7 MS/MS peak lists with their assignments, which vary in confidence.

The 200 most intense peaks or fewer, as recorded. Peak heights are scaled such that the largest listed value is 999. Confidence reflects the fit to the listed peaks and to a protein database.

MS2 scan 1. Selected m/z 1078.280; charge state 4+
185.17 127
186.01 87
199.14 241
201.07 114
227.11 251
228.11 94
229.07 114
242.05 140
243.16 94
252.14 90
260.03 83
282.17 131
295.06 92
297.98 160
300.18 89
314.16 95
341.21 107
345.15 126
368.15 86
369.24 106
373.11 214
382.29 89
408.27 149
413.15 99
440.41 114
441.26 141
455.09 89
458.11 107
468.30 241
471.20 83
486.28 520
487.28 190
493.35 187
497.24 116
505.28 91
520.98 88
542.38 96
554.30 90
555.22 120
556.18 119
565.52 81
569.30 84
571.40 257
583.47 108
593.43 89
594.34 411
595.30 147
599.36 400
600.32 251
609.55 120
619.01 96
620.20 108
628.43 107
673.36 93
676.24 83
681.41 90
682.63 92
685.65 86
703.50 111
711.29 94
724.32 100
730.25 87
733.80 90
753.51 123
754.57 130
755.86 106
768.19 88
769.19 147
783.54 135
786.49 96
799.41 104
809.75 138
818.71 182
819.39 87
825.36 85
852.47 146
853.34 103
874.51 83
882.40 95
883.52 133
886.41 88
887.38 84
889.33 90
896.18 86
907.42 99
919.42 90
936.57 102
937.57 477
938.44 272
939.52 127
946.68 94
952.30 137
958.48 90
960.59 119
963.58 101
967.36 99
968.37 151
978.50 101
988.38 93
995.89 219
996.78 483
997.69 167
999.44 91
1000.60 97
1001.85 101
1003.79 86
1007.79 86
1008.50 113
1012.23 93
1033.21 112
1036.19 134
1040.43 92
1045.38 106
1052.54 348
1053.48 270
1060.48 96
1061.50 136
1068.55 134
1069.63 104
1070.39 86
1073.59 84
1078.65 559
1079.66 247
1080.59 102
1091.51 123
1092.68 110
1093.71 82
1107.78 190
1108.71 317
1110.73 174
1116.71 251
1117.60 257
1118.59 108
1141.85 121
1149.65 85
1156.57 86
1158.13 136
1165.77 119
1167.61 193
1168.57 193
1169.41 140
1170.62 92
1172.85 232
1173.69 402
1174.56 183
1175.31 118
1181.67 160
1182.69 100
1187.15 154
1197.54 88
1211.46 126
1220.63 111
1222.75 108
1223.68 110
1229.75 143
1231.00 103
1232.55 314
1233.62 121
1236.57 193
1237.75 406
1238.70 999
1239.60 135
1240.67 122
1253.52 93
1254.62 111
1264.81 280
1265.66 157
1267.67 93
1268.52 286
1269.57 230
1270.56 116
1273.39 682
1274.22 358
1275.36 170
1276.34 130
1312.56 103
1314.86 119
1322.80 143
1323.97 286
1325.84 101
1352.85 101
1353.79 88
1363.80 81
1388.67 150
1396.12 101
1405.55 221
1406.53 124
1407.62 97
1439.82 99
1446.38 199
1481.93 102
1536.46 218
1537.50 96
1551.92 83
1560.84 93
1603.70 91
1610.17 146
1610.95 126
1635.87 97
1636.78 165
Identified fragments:
mz,ion
185.17,y1
227.11,b2
282.17,y2
314.16,b3
369.24,y3
468.30,b5-H2O
486.28,b5
487.28,b5 isotope
497.24,y4
594.34,y5
595.30,y5 isotope
599.36,b6
753.51,b8
852.47,y7
853.34,y7 isotope
963.58,b10
967.36,y8
1052.54,y18^2
1073.59,b11-H2O
1211.46,y10
1229.75,y21^2
1268.52,y11
1269.57,y11 isotope
1273.39,y22^2
1405.55,y12
1406.53,y12 isotope
Candidate sequences:
#1 LISGDIPGPLQGSGQDMVSILQLVQNLMHGDEDEEPQSPR[Label:13C(6)15N(4)] (0.99)

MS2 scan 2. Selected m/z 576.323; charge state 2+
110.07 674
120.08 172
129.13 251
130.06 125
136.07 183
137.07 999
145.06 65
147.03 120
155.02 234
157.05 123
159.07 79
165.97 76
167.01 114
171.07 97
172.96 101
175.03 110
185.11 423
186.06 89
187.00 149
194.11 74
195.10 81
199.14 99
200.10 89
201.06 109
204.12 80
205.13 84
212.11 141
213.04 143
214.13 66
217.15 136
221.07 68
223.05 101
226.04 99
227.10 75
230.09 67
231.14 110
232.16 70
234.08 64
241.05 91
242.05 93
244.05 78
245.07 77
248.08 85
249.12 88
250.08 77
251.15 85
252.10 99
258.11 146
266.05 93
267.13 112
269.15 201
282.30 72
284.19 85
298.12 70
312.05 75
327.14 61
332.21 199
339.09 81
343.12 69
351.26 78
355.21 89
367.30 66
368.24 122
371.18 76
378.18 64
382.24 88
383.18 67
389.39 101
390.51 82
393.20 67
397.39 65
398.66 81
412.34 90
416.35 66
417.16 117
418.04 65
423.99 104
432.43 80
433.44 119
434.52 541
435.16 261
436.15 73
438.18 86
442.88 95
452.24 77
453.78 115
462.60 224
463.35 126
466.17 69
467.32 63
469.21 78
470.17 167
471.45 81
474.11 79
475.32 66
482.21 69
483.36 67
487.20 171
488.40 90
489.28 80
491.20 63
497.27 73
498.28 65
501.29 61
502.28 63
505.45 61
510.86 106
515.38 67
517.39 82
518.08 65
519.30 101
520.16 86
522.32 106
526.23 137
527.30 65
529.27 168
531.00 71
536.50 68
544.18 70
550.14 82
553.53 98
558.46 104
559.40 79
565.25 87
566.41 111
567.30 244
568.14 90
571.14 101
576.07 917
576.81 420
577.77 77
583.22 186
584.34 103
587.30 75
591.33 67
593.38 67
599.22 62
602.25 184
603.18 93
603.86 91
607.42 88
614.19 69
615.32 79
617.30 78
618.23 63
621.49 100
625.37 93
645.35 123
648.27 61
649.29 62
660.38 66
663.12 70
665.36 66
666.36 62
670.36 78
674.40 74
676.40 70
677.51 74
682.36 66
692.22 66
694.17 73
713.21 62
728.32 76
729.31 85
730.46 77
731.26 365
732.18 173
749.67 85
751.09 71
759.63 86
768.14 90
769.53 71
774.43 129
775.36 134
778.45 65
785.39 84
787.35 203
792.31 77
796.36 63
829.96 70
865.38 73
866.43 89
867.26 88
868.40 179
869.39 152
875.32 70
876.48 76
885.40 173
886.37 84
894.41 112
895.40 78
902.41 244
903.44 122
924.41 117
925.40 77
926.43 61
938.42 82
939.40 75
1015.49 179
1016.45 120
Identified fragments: no ion series assigned
Candidate sequences: no confident match

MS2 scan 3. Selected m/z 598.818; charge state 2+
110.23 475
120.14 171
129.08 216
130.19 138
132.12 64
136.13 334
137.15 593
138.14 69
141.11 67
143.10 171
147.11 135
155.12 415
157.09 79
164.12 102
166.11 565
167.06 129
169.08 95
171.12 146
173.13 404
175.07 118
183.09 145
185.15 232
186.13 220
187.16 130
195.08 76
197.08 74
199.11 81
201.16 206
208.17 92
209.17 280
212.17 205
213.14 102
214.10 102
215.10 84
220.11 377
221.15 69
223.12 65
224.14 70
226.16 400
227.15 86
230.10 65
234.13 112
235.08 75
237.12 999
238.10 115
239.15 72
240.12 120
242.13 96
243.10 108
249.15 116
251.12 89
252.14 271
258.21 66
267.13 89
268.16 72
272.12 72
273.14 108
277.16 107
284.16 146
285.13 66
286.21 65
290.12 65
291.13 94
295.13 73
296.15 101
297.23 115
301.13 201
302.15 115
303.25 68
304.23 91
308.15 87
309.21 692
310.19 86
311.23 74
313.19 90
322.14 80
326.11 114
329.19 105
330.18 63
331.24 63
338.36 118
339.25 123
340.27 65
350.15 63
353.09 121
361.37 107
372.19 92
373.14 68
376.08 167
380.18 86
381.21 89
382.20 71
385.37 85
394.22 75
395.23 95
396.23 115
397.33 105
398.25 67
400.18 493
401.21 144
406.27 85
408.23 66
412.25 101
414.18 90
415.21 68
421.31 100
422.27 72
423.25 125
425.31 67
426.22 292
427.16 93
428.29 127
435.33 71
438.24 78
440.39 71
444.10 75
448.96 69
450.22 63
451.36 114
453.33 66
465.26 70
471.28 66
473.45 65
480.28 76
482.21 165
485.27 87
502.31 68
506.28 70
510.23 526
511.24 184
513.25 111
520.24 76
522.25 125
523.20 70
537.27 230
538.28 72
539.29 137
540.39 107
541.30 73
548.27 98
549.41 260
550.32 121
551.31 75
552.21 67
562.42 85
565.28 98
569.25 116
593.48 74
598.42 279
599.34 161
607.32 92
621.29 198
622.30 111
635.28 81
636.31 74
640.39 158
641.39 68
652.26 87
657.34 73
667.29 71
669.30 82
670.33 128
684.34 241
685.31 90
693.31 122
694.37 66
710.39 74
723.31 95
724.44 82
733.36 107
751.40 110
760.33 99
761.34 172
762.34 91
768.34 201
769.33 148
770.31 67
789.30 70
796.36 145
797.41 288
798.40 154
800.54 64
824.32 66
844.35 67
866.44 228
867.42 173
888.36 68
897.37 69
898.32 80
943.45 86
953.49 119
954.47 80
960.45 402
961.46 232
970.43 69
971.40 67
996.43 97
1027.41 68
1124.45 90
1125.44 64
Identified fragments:
mz,ion
110.23,immonium H
120.14,immonium F
136.13,immonium Y
137.15,y1-H2O
155.12,y1
195.08,y2-NH3
209.17,a2
212.17,y2
237.12,b2
291.13,y3-H2O
309.21,y3
372.19,a3
400.18,b3
401.21,b3 isotope
423.25,y4
480.28,y5
485.27,a4
513.25,b4
520.24,y6-NH3
537.27,y6
538.28,y6 isotope
667.29,y7-NH3
684.34,y7
685.31,y7 isotope
797.41,y8
798.40,y8 isotope
888.36,b8
960.45,y9
961.46,y9 isotope
Candidate sequences:
#1 VHYLFGGNPGK[Label:13C(6)15N(2)] (0.99)

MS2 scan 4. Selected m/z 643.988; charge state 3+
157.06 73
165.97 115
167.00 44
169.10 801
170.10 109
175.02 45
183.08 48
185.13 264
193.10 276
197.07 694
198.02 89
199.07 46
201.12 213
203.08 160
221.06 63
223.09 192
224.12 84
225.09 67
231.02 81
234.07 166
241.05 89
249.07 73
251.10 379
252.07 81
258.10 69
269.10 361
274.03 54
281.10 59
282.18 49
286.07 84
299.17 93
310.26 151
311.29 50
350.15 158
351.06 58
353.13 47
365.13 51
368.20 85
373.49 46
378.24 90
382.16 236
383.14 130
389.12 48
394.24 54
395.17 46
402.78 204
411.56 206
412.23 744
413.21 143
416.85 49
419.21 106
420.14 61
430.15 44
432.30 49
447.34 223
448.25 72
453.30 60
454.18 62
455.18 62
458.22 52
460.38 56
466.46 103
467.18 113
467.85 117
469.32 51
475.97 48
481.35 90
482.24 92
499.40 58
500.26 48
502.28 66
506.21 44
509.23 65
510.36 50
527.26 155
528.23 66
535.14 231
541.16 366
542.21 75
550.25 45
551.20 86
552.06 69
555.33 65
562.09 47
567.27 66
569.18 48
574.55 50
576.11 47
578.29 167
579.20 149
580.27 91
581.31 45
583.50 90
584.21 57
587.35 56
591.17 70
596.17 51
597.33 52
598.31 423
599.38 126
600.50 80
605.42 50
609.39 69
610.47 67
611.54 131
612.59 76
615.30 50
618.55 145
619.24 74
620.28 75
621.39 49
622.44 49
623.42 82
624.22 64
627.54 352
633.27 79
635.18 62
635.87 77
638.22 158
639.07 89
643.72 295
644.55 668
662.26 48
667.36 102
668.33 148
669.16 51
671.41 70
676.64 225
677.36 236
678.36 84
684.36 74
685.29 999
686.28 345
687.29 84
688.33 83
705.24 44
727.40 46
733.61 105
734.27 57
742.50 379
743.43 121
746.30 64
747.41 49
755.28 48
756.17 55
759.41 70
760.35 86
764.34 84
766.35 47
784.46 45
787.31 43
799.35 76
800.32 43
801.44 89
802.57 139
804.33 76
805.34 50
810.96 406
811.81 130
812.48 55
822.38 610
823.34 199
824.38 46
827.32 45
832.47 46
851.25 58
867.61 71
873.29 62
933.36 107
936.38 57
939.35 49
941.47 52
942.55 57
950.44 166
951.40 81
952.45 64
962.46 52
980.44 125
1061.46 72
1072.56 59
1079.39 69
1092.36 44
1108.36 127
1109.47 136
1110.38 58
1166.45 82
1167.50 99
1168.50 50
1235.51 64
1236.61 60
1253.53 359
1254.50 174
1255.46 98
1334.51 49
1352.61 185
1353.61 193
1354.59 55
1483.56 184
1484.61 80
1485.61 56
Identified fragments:
mz,ion
169.10,a2
185.13,y1
197.07,b2
299.17,y2
310.26,b3
394.24,y3-H2O
412.23,y3
413.21,y3 isotope
419.21,a4
447.34,b4
448.25,b4 isotope
509.23,y4-H2O
527.26,y4
528.23,y4 isotope
541.16,y14^3
578.29,b5
598.31,y5
599.38,y5 isotope
623.42,b11^2
627.54,y11^2
638.22,prec-H2O^3
677.36,b6
678.36,b6 isotope
685.29,y6
686.28,y6 isotope
742.50,y13^2
760.35,b14^2
764.34,b7
810.96,y14^2
822.38,y7
823.34,y7 isotope
950.44,y8
951.40,y8 isotope
980.44,b9
1079.39,y9
1166.45,y10
1253.53,y11
1254.50,y11 isotope
1352.61,y12
1353.61,y12 isotope
Candidate sequences:
#1 PVLHMVSSEQHSADLNR[Label:13C(6)15N(4)] (0.99)

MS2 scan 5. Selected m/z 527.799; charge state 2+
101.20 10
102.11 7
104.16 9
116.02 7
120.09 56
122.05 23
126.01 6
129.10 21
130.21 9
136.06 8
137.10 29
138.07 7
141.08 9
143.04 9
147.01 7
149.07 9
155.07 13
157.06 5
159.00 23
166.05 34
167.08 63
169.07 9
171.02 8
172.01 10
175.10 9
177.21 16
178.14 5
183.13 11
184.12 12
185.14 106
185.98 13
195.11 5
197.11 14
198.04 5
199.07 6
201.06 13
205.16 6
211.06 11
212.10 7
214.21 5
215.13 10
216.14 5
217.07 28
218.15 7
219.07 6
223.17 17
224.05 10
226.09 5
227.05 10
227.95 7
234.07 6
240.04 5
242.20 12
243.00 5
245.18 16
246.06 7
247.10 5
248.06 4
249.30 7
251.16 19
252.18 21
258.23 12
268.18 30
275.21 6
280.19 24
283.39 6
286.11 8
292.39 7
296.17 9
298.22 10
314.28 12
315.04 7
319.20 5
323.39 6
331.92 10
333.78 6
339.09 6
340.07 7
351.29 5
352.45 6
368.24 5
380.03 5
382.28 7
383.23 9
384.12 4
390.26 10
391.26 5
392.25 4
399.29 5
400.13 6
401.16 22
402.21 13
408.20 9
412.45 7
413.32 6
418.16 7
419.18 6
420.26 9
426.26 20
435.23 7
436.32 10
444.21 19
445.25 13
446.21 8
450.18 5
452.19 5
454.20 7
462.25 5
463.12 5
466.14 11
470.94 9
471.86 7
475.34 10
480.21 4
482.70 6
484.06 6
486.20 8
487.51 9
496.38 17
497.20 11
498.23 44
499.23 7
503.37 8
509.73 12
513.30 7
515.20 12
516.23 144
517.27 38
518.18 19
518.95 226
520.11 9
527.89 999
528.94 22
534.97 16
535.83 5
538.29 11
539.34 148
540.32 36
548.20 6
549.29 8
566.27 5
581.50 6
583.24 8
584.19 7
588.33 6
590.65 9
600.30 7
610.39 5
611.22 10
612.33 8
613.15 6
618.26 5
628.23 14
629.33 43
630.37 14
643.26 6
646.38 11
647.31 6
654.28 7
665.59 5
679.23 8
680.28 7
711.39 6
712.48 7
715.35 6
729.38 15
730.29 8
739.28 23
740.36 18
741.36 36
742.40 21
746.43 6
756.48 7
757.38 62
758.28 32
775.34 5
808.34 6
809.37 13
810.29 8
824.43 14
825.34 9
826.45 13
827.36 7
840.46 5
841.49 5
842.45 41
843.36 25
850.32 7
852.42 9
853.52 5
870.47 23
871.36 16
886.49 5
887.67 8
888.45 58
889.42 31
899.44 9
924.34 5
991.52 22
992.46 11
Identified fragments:
mz,ion
120.09,immonium F
167.08,y1-H2O
185.14,y1
280.19,y2-H2O
296.17,b2-H2O
298.22,y2
383.23,b3-H2O
401.16,b3
426.26,y3
498.23,b4-H2O
499.23,b4-H2O isotope
516.23,b4
517.27,b4 isotope
518.95,prec-H2O^2
539.34,y4
540.32,y4 isotope
629.33,b5
630.37,b5 isotope
739.28,b6-H2O
741.36,y6
742.40,y6 isotope
757.38,b6
758.28,b6 isotope
842.45,a7
852.42,b7-H2O
853.52,b7-H2O isotope
870.47,b7
871.36,b7 isotope
888.45,y7
889.42,y7 isotope
Candidate sequences:
#1 R[Label:13C(6)15N(4)]FSDIQIR[Label:13C(6)15N(4)] (0.99)

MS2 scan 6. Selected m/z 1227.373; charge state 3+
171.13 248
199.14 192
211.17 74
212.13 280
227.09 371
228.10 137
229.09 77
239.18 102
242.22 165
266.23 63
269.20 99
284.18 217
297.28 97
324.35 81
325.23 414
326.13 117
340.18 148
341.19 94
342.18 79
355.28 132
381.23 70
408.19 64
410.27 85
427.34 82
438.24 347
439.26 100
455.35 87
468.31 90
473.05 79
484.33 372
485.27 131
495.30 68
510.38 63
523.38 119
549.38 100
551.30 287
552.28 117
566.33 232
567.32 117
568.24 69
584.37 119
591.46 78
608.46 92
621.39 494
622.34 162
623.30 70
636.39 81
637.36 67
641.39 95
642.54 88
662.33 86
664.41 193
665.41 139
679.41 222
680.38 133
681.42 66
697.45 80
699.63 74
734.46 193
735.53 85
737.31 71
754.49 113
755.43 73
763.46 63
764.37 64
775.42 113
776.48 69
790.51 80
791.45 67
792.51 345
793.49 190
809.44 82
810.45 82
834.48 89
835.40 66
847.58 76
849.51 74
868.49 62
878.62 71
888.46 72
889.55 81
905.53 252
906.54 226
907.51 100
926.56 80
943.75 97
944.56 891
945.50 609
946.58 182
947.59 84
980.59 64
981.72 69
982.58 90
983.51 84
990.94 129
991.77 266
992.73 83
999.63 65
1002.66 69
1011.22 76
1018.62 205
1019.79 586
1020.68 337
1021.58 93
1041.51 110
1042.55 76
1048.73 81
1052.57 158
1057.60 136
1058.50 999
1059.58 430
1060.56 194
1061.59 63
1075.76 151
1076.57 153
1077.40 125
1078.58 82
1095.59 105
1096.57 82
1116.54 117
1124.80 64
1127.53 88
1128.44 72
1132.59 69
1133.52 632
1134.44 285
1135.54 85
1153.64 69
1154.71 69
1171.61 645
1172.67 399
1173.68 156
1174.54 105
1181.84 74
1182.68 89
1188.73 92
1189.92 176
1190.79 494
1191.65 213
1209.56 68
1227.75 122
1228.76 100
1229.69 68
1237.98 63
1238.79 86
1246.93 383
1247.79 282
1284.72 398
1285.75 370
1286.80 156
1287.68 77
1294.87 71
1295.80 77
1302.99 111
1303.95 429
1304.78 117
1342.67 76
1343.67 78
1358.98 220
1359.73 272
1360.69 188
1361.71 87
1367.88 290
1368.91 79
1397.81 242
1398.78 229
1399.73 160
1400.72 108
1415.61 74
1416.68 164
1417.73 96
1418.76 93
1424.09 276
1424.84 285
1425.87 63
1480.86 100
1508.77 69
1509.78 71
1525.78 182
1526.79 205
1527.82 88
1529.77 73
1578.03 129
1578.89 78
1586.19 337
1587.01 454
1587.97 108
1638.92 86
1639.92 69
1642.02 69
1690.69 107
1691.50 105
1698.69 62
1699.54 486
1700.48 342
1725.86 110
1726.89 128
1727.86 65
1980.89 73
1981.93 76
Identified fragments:
mz,ion
171.13,b2
212.13,y2
266.23,b3-H2O
269.20,y3
284.18,b3
340.18,y4
381.23,b4
427.34,y5
484.33,y6
485.27,y6 isotope
510.38,b5
621.39,y7
622.34,y7 isotope
734.46,y8
735.53,y8 isotope
763.46,y15^2
834.48,b8
847.58,y9
944.56,y10
945.50,y10 isotope
990.94,y20^2
1019.79,y21^2
1041.51,y11-NH3
1042.55,y11-NH3 isotope
1057.60,b10-H2O or y31^3
1058.50,y11
1059.58,y11 isotope
1153.64,y12-H2O
1154.71,y12-NH3
1171.61,y12
1172.67,y12 isotope
1188.73,b11
1246.93,y25^2
1284.72,y13
1285.75,y13 isotope
1397.81,y14
1398.78,y14 isotope
1424.09,y28^2
1508.77,y15-NH3
1509.78,y15-NH3 isotope
1525.78,y15
1526.79,y15 isotope
1529.77,b14
1586.19,y31^2
1638.92,y16
1639.92,y16 isotope
1725.86,y17
Candidate sequences:
#1 GLLPEPNILQLLNNLGPSASLQLLLNPLLHGSAGGK[Label:13C(6)15N(2)] (0.98)

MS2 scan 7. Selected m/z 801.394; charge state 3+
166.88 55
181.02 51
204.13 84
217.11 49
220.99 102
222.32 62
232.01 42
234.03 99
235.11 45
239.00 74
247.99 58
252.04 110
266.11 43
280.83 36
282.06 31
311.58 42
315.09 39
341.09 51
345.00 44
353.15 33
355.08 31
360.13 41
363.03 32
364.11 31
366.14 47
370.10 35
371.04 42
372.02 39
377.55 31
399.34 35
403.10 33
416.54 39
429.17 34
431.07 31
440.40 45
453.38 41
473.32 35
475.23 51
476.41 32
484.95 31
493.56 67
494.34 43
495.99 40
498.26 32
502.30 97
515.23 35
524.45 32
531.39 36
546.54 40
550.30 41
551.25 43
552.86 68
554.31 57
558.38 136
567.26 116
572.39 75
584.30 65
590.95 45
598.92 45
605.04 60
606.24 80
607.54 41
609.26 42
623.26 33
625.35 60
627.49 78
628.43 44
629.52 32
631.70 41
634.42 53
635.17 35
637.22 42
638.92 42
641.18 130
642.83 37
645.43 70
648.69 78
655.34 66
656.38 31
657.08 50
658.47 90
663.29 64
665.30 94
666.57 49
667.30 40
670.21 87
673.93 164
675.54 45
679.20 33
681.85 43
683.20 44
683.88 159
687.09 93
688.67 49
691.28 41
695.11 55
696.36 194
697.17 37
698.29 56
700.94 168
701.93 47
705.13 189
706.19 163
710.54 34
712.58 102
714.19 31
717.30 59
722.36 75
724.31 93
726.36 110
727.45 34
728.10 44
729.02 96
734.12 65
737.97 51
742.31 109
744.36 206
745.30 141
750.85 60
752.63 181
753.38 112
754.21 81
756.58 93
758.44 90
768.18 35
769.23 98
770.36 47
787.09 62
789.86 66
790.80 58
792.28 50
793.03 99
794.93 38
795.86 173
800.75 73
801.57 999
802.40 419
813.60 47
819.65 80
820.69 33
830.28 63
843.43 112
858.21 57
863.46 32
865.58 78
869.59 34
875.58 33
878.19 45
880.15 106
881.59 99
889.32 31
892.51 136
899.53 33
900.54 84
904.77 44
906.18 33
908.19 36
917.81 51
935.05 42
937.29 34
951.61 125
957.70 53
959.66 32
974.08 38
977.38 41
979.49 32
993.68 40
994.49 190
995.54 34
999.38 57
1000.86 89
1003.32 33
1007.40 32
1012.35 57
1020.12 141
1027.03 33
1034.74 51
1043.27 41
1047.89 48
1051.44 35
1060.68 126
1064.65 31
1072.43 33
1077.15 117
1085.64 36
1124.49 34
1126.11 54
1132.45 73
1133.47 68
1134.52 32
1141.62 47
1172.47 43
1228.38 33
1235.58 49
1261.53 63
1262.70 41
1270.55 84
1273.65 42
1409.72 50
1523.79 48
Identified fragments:
mz,ion
222.32,a2
370.10,y3
558.38,y5
567.26,b10^2
687.09,y6
705.13,b12^2
744.36,y7
830.28,b14^2
865.58,y15^2
889.32,b8
951.61,y17^2
994.49,y9
995.54,y9 isotope
1020.12,y18^2
1060.68,b19^2
1077.15,y19^2
1132.45,b10
1141.62,y10
1261.53,b11
1262.70,b11 isotope
1270.55,y11
Candidate sequences:
#1 K[Label:13C(6)15N(2)]INHTASENEEFNK[Label:13C(6)15N(2)]GESTSQK[Label:13C(6)15N(2)] (0.99)

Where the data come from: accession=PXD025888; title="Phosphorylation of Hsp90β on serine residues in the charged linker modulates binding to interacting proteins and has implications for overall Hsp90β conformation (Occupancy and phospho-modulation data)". The sample was taken from Homo sapiens. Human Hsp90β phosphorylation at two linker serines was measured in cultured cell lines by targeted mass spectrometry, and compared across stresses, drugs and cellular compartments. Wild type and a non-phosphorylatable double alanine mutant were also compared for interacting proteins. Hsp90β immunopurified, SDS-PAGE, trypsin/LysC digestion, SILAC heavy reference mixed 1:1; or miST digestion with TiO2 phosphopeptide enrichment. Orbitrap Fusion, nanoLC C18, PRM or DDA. Recorded on Orbitrap Fusion. Expect fragment mass errors of up to 0.5 m/z.